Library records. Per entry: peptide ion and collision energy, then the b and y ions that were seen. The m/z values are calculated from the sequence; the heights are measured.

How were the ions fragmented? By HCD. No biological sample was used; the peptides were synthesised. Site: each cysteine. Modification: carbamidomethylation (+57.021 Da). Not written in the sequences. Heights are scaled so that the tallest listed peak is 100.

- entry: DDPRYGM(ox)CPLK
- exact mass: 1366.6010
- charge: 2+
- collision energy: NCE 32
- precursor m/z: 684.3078
147.113 = 4 y1, 357.250 = 4 y3
569.281 = 100 y9^2, 884.400 = 1 y7
1011.366 = 2 b8

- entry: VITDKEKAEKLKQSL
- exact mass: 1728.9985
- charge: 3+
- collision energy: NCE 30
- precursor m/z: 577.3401
132.102 = 1 y1, 213.160 = 14 b2
219.134 = 3 y2, 347.193 = 2 y3
358.737 = 1 y6^2, 458.777 = 2 y8^2
475.287 = 3 y4, 522.824 = 2 y9^2
571.824 = 2 b10^2, 587.346 = 2 y10^2
588.372 = 3 y5, 628.366 = 1 b11^2
651.393 = 10 y11^2, 686.372 = 2 b6
692.414 = 2 b12^2, 708.906 = 8 y12^2
716.466 = 3 y6, 756.443 = 5 b13^2
759.430 = 100 y13^2, 799.959 = 1 b14^2
815.972 = 14 y14^2, 845.509 = 2 y7
916.546 = 3 y8

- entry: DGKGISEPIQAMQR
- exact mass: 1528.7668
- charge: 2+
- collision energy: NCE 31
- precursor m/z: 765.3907
175.119 = 16 y1, 301.151 = 14 b3
303.178 = 5 y2, 358.172 = 42 b4
434.218 = 5 y3, 471.256 = 42 b5
505.255 = 9 y4, 558.288 = 9 b6
633.314 = 12 y5, 679.366 = 16 y12^2
687.331 = 16 b7, 707.877 = 19 y13^2
843.451 = 93 y7, 972.493 = 26 y8
1059.525 = 100 y9, 1172.609 = 16 y10
1229.631 = 49 y11

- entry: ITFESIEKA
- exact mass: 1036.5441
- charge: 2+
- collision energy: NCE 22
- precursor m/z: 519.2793
215.139 = 51 b2, 218.150 = 6 y2
347.193 = 3 y3, 412.213 = 13 y7^2
460.277 = 3 y4, 462.737 = 4 y8^2
474.755 = 7 b8^2, 491.250 = 4 b4
547.309 = 11 y5, 578.282 = 3 b5
676.351 = 15 y6, 820.409 = 7 b7
823.420 = 100 y7, 924.467 = 39 y8

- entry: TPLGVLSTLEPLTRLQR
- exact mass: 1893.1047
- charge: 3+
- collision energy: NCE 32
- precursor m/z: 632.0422
175.119 = 4 y1, 199.108 = 14 b2
312.192 = 10 b3, 369.213 = 10 b4
442.277 = 16 y7^2, 468.282 = 7 b5
506.799 = 2 y8^2, 563.341 = 6 y9^2
581.366 = 3 b6, 613.864 = 11 y10^2
657.380 = 43 y11^2, 713.922 = 72 y12^2
763.457 = 19 y13^2, 791.967 = 100 y14^2
848.509 = 49 y15^2, 883.547 = 2 y7
897.036 = 6 y16^2

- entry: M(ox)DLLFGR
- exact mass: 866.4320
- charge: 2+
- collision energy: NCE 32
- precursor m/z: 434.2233
175.119 = 17 y1, 232.140 = 26 y2
263.070 = 40 b2, 376.154 = 33 b3
379.209 = 84 y3, 492.293 = 100 y4
605.377 = 44 y5, 720.404 = 23 y6